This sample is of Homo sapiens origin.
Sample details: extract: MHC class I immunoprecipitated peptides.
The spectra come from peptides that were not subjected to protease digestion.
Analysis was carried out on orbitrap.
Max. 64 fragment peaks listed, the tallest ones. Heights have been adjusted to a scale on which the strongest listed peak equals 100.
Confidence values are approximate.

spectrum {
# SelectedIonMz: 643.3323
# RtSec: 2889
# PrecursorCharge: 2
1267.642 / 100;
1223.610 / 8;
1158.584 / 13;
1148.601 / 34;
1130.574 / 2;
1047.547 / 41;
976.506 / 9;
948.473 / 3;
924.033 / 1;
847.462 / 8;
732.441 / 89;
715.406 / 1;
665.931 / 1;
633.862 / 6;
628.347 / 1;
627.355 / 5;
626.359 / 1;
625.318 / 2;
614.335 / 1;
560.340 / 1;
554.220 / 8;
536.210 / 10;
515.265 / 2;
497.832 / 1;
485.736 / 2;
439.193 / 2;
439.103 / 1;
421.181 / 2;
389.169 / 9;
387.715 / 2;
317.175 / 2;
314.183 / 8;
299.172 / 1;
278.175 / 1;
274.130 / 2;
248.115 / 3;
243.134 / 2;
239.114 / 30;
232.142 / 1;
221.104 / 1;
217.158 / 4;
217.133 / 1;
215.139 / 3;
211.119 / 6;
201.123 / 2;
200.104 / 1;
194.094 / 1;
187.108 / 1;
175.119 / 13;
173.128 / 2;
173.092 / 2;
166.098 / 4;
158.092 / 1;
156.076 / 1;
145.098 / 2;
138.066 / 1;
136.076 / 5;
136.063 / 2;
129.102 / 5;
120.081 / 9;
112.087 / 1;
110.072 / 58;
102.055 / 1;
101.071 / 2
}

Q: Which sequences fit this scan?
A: HTAEDPALLYR (prob. 0.99)

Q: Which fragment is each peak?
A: 102.06 is imm. E | 110.07 is imm. H | 112.09 is imm. R-NH3 | 136.08 is imm. Y | 145.10 is internal TA-CO | 158.09 is y1-NH3 | 173.09 is internal TA | 175.12 is y1 | 211.12 is a2 | 221.10 is b2-H2O | 239.11 is b2 | 421.18 is b4-H2O | 439.19 is b4 | 536.21 is b5-H2O | 554.22 is b5 | 715.41 is y6-NH3 | 732.44 is y6 | 847.46 is y7 | 948.47 is b9 | 976.51 is y8 | 1047.55 is y9 | 1130.57 is y10-H2O | 1148.60 is y10